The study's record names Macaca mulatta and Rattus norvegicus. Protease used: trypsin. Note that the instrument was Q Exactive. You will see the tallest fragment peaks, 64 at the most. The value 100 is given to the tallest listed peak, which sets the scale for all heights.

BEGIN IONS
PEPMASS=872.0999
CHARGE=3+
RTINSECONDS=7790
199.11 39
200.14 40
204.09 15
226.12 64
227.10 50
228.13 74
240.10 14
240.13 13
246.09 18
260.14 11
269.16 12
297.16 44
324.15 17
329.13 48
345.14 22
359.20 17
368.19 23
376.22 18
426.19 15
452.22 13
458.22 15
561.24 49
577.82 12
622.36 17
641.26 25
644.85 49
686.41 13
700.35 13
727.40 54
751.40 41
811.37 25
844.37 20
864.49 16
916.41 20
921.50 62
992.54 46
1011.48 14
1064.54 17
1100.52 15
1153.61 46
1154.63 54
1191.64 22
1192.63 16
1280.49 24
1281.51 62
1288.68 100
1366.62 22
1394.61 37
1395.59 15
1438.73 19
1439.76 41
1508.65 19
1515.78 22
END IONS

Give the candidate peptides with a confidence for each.
TQDISQQDLAPEPGAAAGLEVFTQK
Probability correct: 0.90
Other possibilities: none found

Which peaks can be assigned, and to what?
376.22: y3 | 622.36: y5 | 751.40: y6 | 864.49: y7 | 921.50: y8 | 992.54: y9 | 1191.64: y12 | 1288.68: y13 | 644.85: y13^2 | 345.14: b3 | 458.22: b4 | 916.41: b8 | 1100.52: b10 | 700.35: y14-18^2 | 1011.48: b9-18 | 226.12: internal PGA | 297.16: internal PGAA | 324.15: internal PEP | 368.19: internal PGAAA | 452.22: internal PEPGA

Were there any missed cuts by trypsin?
No.

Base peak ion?
m/z 1288.68 corresponds to y13, i.e. the last 13 residues (PGAAAGLEVFTQK), charge 1+.

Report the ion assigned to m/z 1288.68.
For m/z 1288.68, the assignment is y13: the last 13 residues (PGAAAGLEVFTQK), charge 1+.